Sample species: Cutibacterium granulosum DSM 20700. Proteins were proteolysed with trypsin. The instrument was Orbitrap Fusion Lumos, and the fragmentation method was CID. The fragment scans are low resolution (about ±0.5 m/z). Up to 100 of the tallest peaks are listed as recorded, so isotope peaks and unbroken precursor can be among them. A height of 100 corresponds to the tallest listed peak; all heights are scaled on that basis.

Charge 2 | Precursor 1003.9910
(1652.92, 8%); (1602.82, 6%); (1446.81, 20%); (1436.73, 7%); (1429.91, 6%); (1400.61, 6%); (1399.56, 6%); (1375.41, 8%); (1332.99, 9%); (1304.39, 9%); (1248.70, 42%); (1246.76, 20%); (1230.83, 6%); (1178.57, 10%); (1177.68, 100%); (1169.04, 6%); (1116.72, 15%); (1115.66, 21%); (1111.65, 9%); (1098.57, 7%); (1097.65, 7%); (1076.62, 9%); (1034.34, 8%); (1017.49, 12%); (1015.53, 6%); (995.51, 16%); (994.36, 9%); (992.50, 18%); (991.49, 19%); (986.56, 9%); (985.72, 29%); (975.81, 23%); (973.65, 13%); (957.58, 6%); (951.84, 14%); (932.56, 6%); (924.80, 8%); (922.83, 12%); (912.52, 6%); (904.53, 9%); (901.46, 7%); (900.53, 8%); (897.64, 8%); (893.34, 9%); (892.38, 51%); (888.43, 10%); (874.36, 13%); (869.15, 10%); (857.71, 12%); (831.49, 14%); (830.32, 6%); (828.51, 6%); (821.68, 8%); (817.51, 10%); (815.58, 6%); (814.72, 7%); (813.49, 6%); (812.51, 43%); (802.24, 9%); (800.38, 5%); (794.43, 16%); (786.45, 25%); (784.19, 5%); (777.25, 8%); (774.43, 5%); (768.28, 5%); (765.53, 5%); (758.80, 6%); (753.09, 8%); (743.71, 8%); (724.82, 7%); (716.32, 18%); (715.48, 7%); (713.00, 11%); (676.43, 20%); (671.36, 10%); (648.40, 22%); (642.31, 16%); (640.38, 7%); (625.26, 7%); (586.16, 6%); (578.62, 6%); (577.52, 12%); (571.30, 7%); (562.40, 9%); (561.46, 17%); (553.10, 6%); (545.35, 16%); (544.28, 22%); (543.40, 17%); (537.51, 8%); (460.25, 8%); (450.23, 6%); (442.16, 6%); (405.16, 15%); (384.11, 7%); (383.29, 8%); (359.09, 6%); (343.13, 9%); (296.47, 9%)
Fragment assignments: 405.16 y3 +ETR, 561.46 y5 +GV, 648.40 y6 +S, 777.25 y7 +E, 892.38 y8 +D, 991.49 y9 +V, 1177.68 y10 +W, 1248.70 y11 +A, 1436.73 y13 +ST, 1652.92 y15 +SE, 442.16 b5, 571.30 b6 +E, 830.32 b9 +STA, 1115.66 b11 +WV, 1446.81 b14 +DES, 1602.82 b16 +GV, 544.28 y5-NH3, 640.38 b7-H2O, 812.51 b9-H2O, 1097.65 b11-H2O, 543.40 a6 or y5-H2O, 813.49 b9-H2O+i, 893.34 y8+i, 1116.72 b11+i, 1178.57 y10+i
Suggested sequence: AAIVSESTAWVDESGVETR (firm, 99%)
Neutral mass: 2005.967 Da
Stretches of unproven order: A1-V4, S7-T8, G15-V16, E17-R19